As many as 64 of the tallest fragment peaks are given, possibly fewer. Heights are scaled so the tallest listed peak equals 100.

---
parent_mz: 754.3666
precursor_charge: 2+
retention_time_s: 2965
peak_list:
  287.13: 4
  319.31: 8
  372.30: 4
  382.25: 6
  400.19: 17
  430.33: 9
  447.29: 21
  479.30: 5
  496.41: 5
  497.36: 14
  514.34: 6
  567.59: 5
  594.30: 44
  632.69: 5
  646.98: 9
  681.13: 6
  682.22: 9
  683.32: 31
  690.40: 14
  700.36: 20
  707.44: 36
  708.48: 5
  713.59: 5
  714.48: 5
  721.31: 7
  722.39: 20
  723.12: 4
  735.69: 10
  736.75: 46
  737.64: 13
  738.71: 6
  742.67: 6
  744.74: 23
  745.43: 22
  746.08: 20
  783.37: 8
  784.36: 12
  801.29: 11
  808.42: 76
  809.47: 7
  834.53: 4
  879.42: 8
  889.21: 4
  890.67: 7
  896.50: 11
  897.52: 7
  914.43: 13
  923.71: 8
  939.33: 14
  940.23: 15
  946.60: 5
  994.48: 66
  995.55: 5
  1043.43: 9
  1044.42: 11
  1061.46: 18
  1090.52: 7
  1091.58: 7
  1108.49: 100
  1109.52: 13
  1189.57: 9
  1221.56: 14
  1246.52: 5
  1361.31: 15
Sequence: GASAINWTLM[Oxidation]QGDK
Estimated confidence: 0.99
Also possible: none close
Chemical formula: C64H102N18O22S
Precursor error: +3.3 ppm
Bond coverage: 10 of 13
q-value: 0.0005
Stretches of unproven order: G1-S3, D13-K14
Peak assignments: {"319.31": "y3", "447.29": "y4", "594.30": "y5", "707.44": "y6", "808.42": "y7", "994.48": "y8", "1108.49": "y9", "1221.56": "y10", "646.98": "y11++", "287.13": "b4", "400.19": "b5", "514.34": "b6", "700.36": "b7", "801.29": "b8", "914.43": "b9", "1061.46": "b10", "1189.57": "b11", "1246.52": "b12", "1090.52": "y9-H2O", "1091.58": "y9-NH3", "382.25": "b5-H2O", "497.36": "b6-NH3", "683.32": "b7-NH3", "783.37": "b8-H2O", "784.36": "b8-NH3", "896.50": "b9-H2O", "1043.43": "b10-H2O", "1044.42": "b10-NH3", "372.30": "a5", "690.40": "y12++ or y6-NH3", "745.43": "precursor-H2O++", "708.48": "y6 M+1", "809.47": "y7 M+1", "995.55": "y8 M+1", "1109.52": "y9 M+1"}

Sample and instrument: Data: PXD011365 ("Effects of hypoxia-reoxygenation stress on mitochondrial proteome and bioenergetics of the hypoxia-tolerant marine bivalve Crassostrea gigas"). The analysed material came from Magallana gigas. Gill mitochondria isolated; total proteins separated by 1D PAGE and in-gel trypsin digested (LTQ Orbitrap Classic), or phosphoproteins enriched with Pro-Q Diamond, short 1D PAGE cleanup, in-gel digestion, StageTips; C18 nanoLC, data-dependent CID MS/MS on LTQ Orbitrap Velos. Sample details: material: gill mitochondria. Cleavage enzyme: trypsin. Fragmentation = CID. The fragment scans are low resolution (about ±0.5 m/z).